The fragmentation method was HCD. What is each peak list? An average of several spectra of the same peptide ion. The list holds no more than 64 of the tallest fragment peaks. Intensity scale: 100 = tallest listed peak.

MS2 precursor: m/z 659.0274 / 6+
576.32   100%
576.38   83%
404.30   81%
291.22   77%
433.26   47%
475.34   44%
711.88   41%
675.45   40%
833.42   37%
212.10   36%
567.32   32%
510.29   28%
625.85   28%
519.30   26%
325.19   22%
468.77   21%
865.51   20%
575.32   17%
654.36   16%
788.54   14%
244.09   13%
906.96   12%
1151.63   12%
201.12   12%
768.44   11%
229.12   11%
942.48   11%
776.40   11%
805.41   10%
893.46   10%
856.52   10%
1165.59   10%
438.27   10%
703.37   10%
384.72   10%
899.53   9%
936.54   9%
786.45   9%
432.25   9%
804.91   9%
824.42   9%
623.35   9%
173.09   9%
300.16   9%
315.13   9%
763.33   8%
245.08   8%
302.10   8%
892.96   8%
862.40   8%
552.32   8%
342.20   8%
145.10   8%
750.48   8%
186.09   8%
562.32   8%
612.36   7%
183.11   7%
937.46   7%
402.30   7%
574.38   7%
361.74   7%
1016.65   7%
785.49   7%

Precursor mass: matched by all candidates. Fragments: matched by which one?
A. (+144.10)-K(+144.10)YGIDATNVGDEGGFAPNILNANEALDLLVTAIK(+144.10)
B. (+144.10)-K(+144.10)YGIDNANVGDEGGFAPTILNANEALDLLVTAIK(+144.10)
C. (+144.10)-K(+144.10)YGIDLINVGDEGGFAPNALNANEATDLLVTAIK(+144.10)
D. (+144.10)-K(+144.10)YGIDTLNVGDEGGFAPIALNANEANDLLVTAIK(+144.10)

Answer: A ((+144.10)-K(+144.10)YGIDATNVGDEGGFAPNILNANEALDLLVTAIK(+144.10)).

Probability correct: 99%
Fragment annotation:
ion	m/z
internal-AT-CO	145.10
internal-AT	173.09
internal-VT-H2O	183.11
internal-NA	186.09
internal-VT	201.12
internal-PN	212.10
internal-ID	229.12
internal-NE	244.09
internal-DE	245.08
y1	291.22
internal-IDA	300.16
internal-GDE	302.10
internal-ANE	315.13
internal-PNI	325.19
internal-LDL	342.20
y2	404.30
b5^2	433.26
internal-PNIL	438.27
b6^2	468.77
y3	475.34
b7-H2O^2	510.29
b7^2	519.30
internal-PNILN	552.32
b8-H2O^2	567.32
b8^2	576.32
y4	576.38
internal-PNILNA	623.35
b9^2	625.85
b10^2	654.36
y5	675.45
b11-NH3^2	703.37
b11^2	711.88
b4	750.48
b12^2	776.40
y6	788.54
b13^2	804.91
b13^2 13C	805.41
b14-H2O^2	824.42
b14^2	833.42
b5	865.51
b15^2	906.96
b6	936.54
b16^2	942.48
y8	1016.65
b8	1151.63